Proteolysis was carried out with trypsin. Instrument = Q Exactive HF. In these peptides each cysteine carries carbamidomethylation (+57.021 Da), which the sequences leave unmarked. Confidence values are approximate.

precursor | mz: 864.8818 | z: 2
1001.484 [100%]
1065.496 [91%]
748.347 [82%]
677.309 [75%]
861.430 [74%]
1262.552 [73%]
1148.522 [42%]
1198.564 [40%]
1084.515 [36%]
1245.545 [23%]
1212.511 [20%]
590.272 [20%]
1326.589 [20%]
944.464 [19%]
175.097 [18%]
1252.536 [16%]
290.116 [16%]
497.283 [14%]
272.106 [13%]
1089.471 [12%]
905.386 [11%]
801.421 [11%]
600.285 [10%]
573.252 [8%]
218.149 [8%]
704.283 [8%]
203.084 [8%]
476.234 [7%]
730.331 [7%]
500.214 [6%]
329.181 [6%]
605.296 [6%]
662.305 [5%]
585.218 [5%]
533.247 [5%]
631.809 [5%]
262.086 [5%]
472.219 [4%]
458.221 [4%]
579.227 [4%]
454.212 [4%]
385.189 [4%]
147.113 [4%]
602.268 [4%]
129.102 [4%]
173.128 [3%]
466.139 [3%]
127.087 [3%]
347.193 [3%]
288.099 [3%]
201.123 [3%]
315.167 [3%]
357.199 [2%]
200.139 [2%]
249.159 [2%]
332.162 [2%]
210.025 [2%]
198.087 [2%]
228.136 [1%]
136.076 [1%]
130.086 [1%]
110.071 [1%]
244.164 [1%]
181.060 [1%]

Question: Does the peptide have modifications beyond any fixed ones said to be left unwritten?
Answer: Yes. The peptide carries the following: oxidation on M6 and oxidation on M8.

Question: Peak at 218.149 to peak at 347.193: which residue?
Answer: Gap of 129.044 observed, consistent with residue mass 129.043 for glutamate (E).

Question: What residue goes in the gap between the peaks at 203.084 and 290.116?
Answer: The spacing of 87.032 matches serine (S), whose residue mass is 87.032.

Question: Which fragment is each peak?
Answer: 147.113 is y1, 218.149 is y2, 347.193 is y3, 476.234 is y4, 590.272 is y5, 677.309 is y6, 748.347 is y7, 861.430 is y8, 1065.496 is y10, 533.247 is y10²⁺, 1212.511 is y11, 203.084 is b2, 290.116 is b3, 129.102 is y1-H2O, 130.086 is y1-NH3, 200.139 is y2-H2O, 201.123 is y2-NH3, 329.181 is y3-H2O, 458.221 is y4-H2O, 573.252 is y5-NH3, 730.331 is y7-H2O, 944.464 is y9-CH4SO, 1001.484 is y10-CH4SO, 1148.522 is y11-CH4SO, 272.106 is b3-H2O, 385.189 is b4-H2O, 500.214 is b5-NH3, 228.136 is internal LN, 262.086 is internal NM[Oxidation], 315.167 is internal SLN, 332.162 is internal MSL, 466.139 is internal NM[Oxidation]GM[Oxidation]

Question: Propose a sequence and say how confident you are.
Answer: AMSLNM[Oxidation]GM[Oxidation]LASNEEAK (prob. 99%)

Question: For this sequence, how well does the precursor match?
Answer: m/z calculated: 864.8837. Resulting error: -2.2 ppm.

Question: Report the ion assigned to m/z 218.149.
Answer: The ion at m/z 218.149 is y2, corresponding to the last 2 residues (AK), charge 1+.

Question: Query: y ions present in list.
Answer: y1, y2, y3, y4, y5, y6, y7, y8, y10 and y11.

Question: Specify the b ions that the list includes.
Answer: b2 and b3.